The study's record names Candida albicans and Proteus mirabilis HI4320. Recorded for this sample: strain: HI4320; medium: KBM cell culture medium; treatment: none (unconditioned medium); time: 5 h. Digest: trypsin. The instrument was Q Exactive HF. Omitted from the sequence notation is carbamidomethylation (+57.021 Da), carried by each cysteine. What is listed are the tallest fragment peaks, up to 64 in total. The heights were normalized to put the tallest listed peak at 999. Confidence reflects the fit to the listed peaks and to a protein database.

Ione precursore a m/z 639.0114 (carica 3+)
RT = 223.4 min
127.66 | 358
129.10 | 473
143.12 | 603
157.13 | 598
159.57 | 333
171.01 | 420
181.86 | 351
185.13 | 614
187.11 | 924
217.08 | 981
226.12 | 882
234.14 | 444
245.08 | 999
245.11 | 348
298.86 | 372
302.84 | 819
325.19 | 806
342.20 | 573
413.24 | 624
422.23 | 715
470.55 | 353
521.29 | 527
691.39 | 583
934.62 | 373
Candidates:
  DELPQVMAGLGIAVVSTSK - 90%
Mods: none | Bonds covered: 5 of 18 | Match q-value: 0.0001
Interpreted peaks:
ion	m/z
y1-H2O	129.10
a2	217.08
y2	234.14
b2	245.08
internal PQV	325.19
y4	422.23
y5	521.29
y7	691.39